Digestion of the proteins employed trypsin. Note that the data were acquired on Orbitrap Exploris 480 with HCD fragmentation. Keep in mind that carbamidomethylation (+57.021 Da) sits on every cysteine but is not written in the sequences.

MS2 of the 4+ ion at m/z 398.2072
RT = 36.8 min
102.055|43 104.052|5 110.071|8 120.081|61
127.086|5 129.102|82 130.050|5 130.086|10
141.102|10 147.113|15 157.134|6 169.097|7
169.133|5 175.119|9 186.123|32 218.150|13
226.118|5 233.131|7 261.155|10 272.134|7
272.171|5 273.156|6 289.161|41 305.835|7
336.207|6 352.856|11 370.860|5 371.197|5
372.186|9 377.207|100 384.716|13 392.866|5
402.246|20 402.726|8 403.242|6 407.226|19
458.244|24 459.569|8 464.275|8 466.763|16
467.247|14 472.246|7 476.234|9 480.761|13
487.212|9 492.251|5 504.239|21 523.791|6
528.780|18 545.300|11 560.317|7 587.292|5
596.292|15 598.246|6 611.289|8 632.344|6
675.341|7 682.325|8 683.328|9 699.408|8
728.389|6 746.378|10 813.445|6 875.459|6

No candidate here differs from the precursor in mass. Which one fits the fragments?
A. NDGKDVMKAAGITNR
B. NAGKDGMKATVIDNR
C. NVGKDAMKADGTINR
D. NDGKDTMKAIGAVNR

C, that is, NVGKDAMKADGTINR.

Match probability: 99%
Annotated peaks: 104.052 = immonium M, 175.119 = y1+, 186.123 = a2+, 272.134 = y2-NH3+, 289.161 = y2+, 372.186 = internal-GKDA, 402.246 = y3+, 458.244 = b9++, 459.569 = y13+++, 560.317 = y5+, 587.292 = y11-H2O++, 596.292 = y11++, 675.341 = y6+, 746.378 = y7+